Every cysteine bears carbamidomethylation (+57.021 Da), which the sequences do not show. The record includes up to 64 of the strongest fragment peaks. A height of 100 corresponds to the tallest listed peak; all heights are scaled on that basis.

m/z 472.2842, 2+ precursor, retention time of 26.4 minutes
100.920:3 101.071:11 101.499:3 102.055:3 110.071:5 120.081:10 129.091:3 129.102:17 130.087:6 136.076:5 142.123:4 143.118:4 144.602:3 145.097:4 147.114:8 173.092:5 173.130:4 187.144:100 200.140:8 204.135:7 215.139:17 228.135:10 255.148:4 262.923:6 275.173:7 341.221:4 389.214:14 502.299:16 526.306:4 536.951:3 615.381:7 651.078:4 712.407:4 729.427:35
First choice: TINILNAGK (confidence 99%)
Modifications: none; Matched intensity: 74%; Bonds covered: 7 of 8; Stretches of unproven order: T1-I2
Ion assignments: 129.102 y_1-H2O, 130.087 y_1-NH3, 147.114 y_1, 187.144 a_2, 200.140 int IN-CO, 204.135 y_2, 215.139 b_2, 228.135 int IN, 275.173 y_3, 341.221 int INI, 389.214 y_4, 502.299 y_5, 615.381 y_6, 712.407 y_7-NH3, 729.427 y_7

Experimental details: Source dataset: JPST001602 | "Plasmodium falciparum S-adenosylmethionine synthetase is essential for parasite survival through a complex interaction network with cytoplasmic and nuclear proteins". Conditions of this sample: organism: Plasmodium falciparum; strain: NF54; extract: streptavidin pull-down of biotinylated proteins; method: nanoLC-MS/MS Orbitrap Exploris 480 DDA positive mode. enzyme=trypsin. Fragmentation: HCD.